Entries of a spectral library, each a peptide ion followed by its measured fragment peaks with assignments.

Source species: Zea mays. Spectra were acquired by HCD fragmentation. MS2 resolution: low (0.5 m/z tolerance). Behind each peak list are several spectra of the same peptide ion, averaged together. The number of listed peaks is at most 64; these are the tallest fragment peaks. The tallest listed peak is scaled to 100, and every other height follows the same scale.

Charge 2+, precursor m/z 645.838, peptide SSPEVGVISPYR
129.5 6
136.1 4 immonium Y
147.1 6 a2
157.1 4
173.2 3
175.2 11 b2 or y1
185.2 3
199.2 23
201.2 3
226.3 3
227.2 56
228.1 4
244.2 4 a3
245.2 2
254.2 3 b3-H2O
296.2 2
298.3 5
314.2 4
326.3 23
327.3 2
365.2 2
366.2 2
383.3 10 b4-H2O
384.2 2
385.2 2
401.2 8 b4
402.3 2 b4 M+1
413.3 2
418.3 7 y3-NH3
435.3 12 y3
436.3 3 y3 M+1
454.3 8
455.2 3
464.2 3
472.3 3 a5
482.3 11 b5-H2O
500.4 3 b5
505.4 4 y4-NH3
521.5 3
522.4 28 y4
523.4 6 y4 M+1
539.4 3 b6-H2O
550.1 6
557.4 2 b6
559.0 25 y10++
595.5 3
635.5 41 y5
636.5 12 y5 M+1
637.5 2
656.4 2 b7
734.5 16 y6
735.5 5 y6 M+1
746.7 3
791.5 100 y7
792.5 28 y7 M+1
793.4 2
884.2 2
890.6 61 y8
891.6 17 y8 M+1
1001.6 3 y9-H2O
1019.6 17 y9
1020.6 6 y9 M+1
1116.7 12 y10 or b11
1117.7 5
How sure: very high